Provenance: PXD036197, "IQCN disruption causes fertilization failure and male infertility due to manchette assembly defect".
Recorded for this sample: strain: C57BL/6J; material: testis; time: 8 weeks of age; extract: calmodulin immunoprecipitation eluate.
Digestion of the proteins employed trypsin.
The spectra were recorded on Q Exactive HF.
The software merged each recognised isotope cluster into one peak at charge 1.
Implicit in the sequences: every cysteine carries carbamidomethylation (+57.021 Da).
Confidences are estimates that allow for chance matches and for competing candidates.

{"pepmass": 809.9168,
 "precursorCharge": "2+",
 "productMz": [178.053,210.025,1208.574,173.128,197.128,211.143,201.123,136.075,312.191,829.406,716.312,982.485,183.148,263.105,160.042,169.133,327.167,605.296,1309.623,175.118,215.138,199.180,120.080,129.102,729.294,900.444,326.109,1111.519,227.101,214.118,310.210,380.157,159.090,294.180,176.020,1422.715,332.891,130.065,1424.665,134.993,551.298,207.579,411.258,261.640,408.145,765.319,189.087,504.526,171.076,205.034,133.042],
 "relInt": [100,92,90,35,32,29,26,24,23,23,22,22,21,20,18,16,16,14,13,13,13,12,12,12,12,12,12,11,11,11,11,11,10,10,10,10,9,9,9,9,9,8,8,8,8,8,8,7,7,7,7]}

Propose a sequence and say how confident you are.
VPLTPEGTCLYVNR, probability 0.99

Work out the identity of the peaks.
175.118 (y(1)), 551.298 (y(4)), 982.485 (y(8)), 1111.519 (y(9)), 1208.574 (y(10)), 1309.623 (y(11)), 1422.715 (y(12)), 197.128 (b(2)), 310.210 (b(3)), 411.258 (b(4)), 169.133 (a(2)), 294.180 (internal PLT-H2O), 312.191 (internal PLT), 133.042 (C(cam) immonium), 136.075 (Y immonium)

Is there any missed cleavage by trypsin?
Zero.

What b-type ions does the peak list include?
b2, b3 and b4.

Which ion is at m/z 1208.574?
The ion y(10) gives the peak at m/z 1208.574; it corresponds to the last 10 residues (PEGTCLYVNR), charge 1+.